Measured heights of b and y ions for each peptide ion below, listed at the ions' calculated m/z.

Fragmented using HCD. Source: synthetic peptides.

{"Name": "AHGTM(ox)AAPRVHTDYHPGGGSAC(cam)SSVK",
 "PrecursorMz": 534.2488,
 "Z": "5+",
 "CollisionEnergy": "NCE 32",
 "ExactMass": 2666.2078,
 "mz": [503.735, 580.276, 420.245, 147.113, 681.323, 672.975, 209.103, 651.313, 671.318, 643.964, 909.409, 762.854, 554.592, 696.654, 573.285, 852.388, 1006.462, 1006.474, 333.213, 246.181, 653.796, 290.642, 831.384, 585.245, 738.345, 795.367, 455.208, 455.222, 454.551, 326.160, 624.957, 508.905, 293.126, 382.526, 257.608, 266.125],
 "rel": [1000, 735, 692, 514, 405, 373, 358, 325, 295, 291, 284, 272, 236, 235, 199, 196, 183, 183, 170, 159, 153, 149, 135, 132, 113, 101, 100, 100, 86, 84, 82, 64, 51, 51, 38, 35],
 "annotation": ["y11 2+", "y5", "y4", "y1", "b13 2+", "b20 3+", "b2", "y6", "y19 3+", "b19 3+", "y10", "b14 2+", "b15 3+", "b21 3+", "b11 2+", "y9", "y11", "y19 2+", "y3", "y2", "y13 2+", "y5 2+", "b15 2+", "b6", "y7", "y8", "y10 2+", "b9 2+", "b13 3+", "y6 2+", "b18 3+", "b14 3+", "b6 2+", "b11 3+", "b5 2+", "b3"]}

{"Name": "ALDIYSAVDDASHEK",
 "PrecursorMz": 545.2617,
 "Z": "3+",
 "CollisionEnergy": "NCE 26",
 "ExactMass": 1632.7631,
 "mz": [725.328, 611.273, 185.128, 801.337, 300.155, 1058.475, 529.741, 900.406, 667.815, 971.443, 1221.538, 1221.563, 686.310, 486.225, 781.870, 571.283, 500.246, 450.707, 276.155, 401.172, 147.113, 343.659, 734.372, 576.303, 663.335, 286.145],
 "rel": [1000, 785, 406, 352, 322, 270, 238, 236, 209, 182, 114, 114, 99, 91, 74, 68, 55, 50, 34, 23, 20, 12, 12, 12, 10, 7],
 "annotation": ["y13 2+", "y11 2+", "b2", "y7", "b3", "y10", "y10 2+", "y8", "y12 2+", "y9", "y11", "b12", "y6", "y9 2+", "y14 2+", "y5", "y4", "y8 2+", "y2", "y7 2+", "y1", "y6 2+", "b7", "b5", "b6", "y5 2+"]}

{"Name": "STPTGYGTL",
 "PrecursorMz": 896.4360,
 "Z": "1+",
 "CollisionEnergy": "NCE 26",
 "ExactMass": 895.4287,
 "mz": [708.356, 607.272, 765.341, 510.256, 664.294, 444.209, 453.234, 809.404, 290.171, 611.304, 387.187, 233.150, 189.087, 286.140, 132.102],
 "rel": [1000, 80, 65, 62, 42, 30, 27, 16, 14, 14, 12, 12, 3, 3, 1],
 "annotation": ["y7", "b6", "b8", "y5", "b7", "b5", "y4", "y8", "y3", "y6", "b4", "y2", "b2", "b3", "y1"]}

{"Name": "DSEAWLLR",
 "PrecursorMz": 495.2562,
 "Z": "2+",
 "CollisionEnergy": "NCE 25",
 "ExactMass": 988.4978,
 "mz": [658.404, 587.366, 787.446, 401.287, 203.066, 288.203, 332.109, 403.146, 175.119, 589.225, 294.187, 702.309, 437.743, 394.227, 329.705, 874.478, 815.393],
 "rel": [1000, 980, 492, 491, 296, 293, 277, 198, 179, 54, 48, 36, 28, 20, 17, 10, 7],
 "annotation": ["y5", "y4", "y6", "y3", "b2", "y2", "b3", "b4", "y1", "b5", "y4 2+", "b6", "y7 2+", "y6 2+", "y5 2+", "y7", "b7"]}

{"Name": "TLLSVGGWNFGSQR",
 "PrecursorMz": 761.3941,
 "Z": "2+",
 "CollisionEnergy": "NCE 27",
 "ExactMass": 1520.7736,
 "mz": [1008.465, 215.139, 1194.565, 951.443, 1107.533, 708.342, 328.223, 1307.649, 447.231, 654.328, 894.422, 415.255, 594.299, 554.270, 597.786, 390.210, 175.119, 514.324, 303.178, 504.736, 571.345, 1075.557, 928.489, 628.366, 814.446, 710.870, 476.225],
 "rel": [1000, 498, 390, 236, 234, 163, 150, 142, 117, 117, 107, 96, 94, 63, 50, 37, 31, 22, 19, 15, 14, 9, 7, 7, 5, 3, 2],
 "annotation": ["y9", "b2", "y11", "y8", "y10", "y6", "b3", "y12", "y4", "y12 2+", "y7", "b4", "y5", "y10 2+", "y11 2+", "y3", "y1", "b5", "y2", "y9 2+", "b6", "b10", "b9", "b7", "b8", "y13 2+", "y8 2+"]}

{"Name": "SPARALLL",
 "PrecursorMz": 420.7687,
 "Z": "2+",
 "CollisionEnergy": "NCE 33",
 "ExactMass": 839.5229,
 "mz": [596.352, 709.436, 132.102, 656.445, 483.267, 245.186, 412.230, 753.498, 298.679, 377.253, 185.092, 242.137, 585.408, 355.221, 206.619, 256.129],
 "rel": [1000, 389, 366, 322, 263, 136, 92, 86, 79, 62, 57, 56, 42, 18, 13, 10],
 "annotation": ["b6", "b7", "y1", "y6", "b5", "y2", "b4", "y7", "b6 2+", "y7 2+", "b2", "b5 2+", "y5", "b7 2+", "b4 2+", "b3"]}

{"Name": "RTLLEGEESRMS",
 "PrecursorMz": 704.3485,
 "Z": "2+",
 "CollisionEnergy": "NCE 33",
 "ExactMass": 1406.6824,
 "mz": [586.307, 480.223, 928.473, 613.367, 795.330, 799.431, 651.827, 237.090, 1251.589, 609.266, 1150.541, 924.373, 1037.457, 484.324, 371.240, 1015.505, 393.191, 106.050],
 "rel": [1000, 747, 645, 421, 315, 302, 246, 236, 222, 187, 158, 149, 133, 125, 113, 112, 96, 40],
 "annotation": ["b10 2+", "y4", "b8", "b5", "y7", "b7", "b11 2+", "y2", "y11", "y5", "y10", "y8", "y9", "b4", "b3", "b9", "y3", "y1"]}

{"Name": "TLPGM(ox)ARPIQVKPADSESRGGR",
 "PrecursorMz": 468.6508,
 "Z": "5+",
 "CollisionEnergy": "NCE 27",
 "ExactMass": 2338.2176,
 "mz": [516.247, 516.249, 469.271, 215.139, 374.688, 676.685, 266.651, 580.294, 344.500, 629.829, 657.678, 608.666, 467.720, 387.199, 560.303, 432.202, 420.221, 420.723, 175.119],
 "rel": [1000, 1000, 555, 319, 314, 221, 213, 96, 89, 75, 71, 56, 29, 26, 24, 18, 15, 15, 12],
 "annotation": ["y10 2+", "b5", "b13 3+", "b2", "y7 2+", "y19 3+", "y5 2+", "y11 2+", "y10 3+", "y12 2+", "y18 3+", "y17 3+", "y9 2+", "y11 3+", "b16 3+", "y8 2+", "y12 3+", "b8 2+", "y1"]}

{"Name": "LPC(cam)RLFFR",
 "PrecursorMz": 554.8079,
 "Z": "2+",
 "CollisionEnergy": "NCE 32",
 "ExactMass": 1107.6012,
 "mz": [175.119, 498.266, 934.497, 582.340, 527.276, 469.256, 211.144, 449.739, 787.428, 369.724],
 "rel": [1000, 725, 400, 251, 187, 161, 144, 141, 139, 76],
 "annotation": ["y1", "y7 2+", "b7", "y4", "b4", "y3", "b2", "y6 2+", "b6", "y5 2+"]}